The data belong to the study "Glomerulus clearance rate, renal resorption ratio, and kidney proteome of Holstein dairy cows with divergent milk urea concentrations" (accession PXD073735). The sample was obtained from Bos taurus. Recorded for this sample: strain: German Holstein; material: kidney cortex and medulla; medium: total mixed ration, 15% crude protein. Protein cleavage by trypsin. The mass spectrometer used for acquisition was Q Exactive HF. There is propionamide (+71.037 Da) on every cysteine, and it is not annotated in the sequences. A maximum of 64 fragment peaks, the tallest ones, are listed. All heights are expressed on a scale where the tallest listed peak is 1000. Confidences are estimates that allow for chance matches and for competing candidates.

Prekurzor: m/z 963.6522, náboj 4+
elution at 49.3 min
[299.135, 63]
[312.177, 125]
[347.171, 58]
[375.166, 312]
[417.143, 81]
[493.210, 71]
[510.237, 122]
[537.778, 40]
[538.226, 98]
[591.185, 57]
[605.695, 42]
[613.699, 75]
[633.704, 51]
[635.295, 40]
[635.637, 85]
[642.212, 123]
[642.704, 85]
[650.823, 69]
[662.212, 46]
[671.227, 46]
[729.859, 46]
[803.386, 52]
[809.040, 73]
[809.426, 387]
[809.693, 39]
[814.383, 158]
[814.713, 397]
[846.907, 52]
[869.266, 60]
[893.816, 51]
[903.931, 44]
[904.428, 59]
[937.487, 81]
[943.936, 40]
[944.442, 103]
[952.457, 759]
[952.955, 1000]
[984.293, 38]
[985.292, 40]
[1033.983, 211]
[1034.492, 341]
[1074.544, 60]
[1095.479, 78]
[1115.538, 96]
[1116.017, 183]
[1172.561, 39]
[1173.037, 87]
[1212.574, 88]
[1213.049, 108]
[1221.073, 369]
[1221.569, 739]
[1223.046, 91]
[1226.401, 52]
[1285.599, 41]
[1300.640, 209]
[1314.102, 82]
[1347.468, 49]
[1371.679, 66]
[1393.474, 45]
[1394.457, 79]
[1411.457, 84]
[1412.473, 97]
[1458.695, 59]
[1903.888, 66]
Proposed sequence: DGPM[+15.9949]CMM[+15.9949]DNQGGAPNYYPNSFSAPEHQPSALEHR (prob. 55%); else DGPM[+15.9949]CM[+15.9949]MDNQGGAPNYYPNSFSAPEHQPSALEHR (prob. 40%)
Localization is not certain.
Protein match: Catalase (CAT, P00432)
Interpreted peaks for the first candidate:
[299.135, 63] "internal PNS"
[312.177, 125] "y2"
[347.171, 58] "none"
[375.166, 312] "internal PNY"
[417.143, 81] "b4"
[493.210, 71] "none"
[510.237, 122] "none"
[537.778, 40] "y9^2+"
[538.226, 98] "none"
[591.185, 57] "b5"
[605.695, 42] "none"
[613.699, 75] "none"
[633.704, 51] "none"
[635.295, 40] "none"
[635.637, 85] "none"
[642.212, 123] "none"
[642.704, 85] "none"
[650.823, 69] "y11^2+"
[662.212, 46] "none"
[671.227, 46] "none"
[729.859, 46] "y13^2+"
[803.386, 52] "y14^2+"
[809.040, 73] "none"
[809.426, 387] "y7"
[809.693, 39] "none"
[814.383, 158] "y21^3+"
[814.713, 397] "y21^3+ isotope"
[846.907, 52] "y15^2+"
[869.266, 60] "b7"
[893.816, 51] "none"
[903.931, 44] "y16^2+"
[904.428, 59] "y16^2+ isotope"
[937.487, 81] "y8"
[943.936, 40] "y17-NH3^2+"
[944.442, 103] "none"
[952.457, 759] "y17^2+"
[952.955, 1000] "y17^2+ isotope"
[984.293, 38] "b8"
[985.292, 40] "b8 isotope"
[1033.983, 211] "y18^2+"
[1034.492, 341] "y18^2+ isotope"
[1074.544, 60] "y9"
[1095.479, 78] "none"
[1115.538, 96] "none"
[1116.017, 183] "none"
[1172.561, 39] "none"
[1173.037, 87] "none"
[1212.574, 88] "none"
[1213.049, 108] "none"
[1221.073, 369] "y21^2+"
[1221.569, 739] "y21^2+ isotope"
[1223.046, 91] "none"
[1226.401, 52] "b10"
[1285.599, 41] "none"
[1300.640, 209] "y11"
[1314.102, 82] "none"
[1347.468, 49] "b13-CH4SO"
[1371.679, 66] "y12"
[1393.474, 45] "b13-H2O"
[1394.457, 79] "b13-NH3"
[1411.457, 84] "none"
[1412.473, 97] "none"
[1458.695, 59] "y13"
[1903.888, 66] "y17"